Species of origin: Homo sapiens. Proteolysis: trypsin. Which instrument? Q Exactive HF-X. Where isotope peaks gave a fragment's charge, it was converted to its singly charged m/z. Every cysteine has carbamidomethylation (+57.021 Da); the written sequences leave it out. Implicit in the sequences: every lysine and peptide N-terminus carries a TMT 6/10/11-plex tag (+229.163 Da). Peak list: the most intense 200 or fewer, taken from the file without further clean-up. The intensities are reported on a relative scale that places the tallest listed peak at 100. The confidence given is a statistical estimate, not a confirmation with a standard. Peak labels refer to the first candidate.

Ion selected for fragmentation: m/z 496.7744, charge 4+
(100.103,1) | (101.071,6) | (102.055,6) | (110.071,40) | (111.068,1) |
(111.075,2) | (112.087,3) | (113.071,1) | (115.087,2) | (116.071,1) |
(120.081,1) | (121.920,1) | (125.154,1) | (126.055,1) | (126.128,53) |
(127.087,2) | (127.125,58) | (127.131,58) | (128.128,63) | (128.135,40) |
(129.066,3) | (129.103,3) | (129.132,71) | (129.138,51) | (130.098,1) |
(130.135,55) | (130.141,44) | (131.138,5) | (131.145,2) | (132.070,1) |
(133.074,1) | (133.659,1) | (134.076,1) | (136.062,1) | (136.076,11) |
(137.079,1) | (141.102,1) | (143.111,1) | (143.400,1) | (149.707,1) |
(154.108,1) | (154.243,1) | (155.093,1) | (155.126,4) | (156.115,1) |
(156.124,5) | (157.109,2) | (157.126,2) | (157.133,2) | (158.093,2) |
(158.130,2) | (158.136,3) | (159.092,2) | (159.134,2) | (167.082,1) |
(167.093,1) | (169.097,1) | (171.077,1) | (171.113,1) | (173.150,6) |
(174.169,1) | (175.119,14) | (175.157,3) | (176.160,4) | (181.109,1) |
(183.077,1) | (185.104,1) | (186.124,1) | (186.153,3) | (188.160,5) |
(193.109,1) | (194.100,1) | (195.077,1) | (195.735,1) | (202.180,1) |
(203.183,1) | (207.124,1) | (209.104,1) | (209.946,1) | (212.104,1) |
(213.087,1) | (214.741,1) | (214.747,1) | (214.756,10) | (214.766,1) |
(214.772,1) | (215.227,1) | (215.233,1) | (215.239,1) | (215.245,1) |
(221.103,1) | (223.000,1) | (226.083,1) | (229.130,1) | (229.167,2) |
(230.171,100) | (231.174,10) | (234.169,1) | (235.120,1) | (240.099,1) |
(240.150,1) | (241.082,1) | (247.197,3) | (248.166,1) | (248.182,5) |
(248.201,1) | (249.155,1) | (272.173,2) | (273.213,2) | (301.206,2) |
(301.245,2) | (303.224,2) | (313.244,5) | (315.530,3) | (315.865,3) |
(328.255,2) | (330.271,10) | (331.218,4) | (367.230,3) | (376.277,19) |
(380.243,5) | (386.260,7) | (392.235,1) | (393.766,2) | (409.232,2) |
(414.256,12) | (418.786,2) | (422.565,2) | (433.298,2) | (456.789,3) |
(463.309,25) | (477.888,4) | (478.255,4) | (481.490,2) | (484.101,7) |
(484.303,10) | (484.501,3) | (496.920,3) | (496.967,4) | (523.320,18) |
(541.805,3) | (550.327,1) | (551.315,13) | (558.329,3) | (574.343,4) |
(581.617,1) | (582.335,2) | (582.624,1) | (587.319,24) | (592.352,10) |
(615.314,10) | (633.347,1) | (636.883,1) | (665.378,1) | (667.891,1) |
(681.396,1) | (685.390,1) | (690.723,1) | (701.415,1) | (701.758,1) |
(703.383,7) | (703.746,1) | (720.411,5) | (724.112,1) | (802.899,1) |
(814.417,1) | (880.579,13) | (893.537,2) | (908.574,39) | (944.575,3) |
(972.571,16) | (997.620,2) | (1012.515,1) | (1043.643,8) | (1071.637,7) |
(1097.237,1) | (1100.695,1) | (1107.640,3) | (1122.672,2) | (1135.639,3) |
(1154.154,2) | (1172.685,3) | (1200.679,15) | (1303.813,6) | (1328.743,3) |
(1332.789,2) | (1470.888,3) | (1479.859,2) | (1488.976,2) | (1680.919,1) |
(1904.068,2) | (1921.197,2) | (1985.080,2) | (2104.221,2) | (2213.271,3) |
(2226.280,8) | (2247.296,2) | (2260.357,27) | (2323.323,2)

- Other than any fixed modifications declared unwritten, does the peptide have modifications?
  Yes, it has oxidation on M2.

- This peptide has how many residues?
  10 residues long.

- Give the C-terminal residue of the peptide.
  K, that is, lysine.

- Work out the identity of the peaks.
  m/z 376.28: y1
m/z 463.31: y2
m/z 592.35: y3
m/z 720.41: y4
m/z 1012.52: y6
m/z 685.39: y7²⁺
m/z 331.22: b1
m/z 478.26: b2
m/z 615.31: b3
m/z 972.57: b4
m/z 1135.64: b5
m/z 574.34: y3-H2O
m/z 703.38: y4-NH3
m/z 414.26: b2-CH4SO
m/z 551.32: b3-CH4SO
m/z 908.57: b4-CH4SO
m/z 1071.64: b5-CH4SO
m/z 1200.68: b6-CH4SO
m/z 1328.74: b7-CH4SO
m/z 303.22: a1
m/z 587.32: a3
m/z 944.58: a4
m/z 1107.64: a5
m/z 101.07: immonium Q
m/z 102.06: immonium E
m/z 110.07: immonium H
m/z 136.08: immonium Y
m/z 230.17: tag ion
m/z 126.13: tag reporter
m/z 127.13: tag reporter
m/z 127.13: tag reporter
m/z 128.13: tag reporter
m/z 128.14: tag reporter
m/z 129.13: tag reporter
m/z 129.14: tag reporter
m/z 130.14: tag reporter
m/z 130.14: tag reporter
m/z 131.14: tag reporter
m/z 131.15: tag reporter
m/z 111.08: immonium H 13C
m/z 137.08: immonium Y 13C
m/z 231.17: tag ion 13C

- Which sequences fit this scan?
  TM[Oxidation]HKYEQESK
Est. probability: 0.99
Alternative assignments: -

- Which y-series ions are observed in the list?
  y1, y2, y3, y4, y6 and y7.

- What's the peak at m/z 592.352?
  You are looking at y3 at m/z 592.352, which corresponds to the last 3 residues (ESK), charge 1+.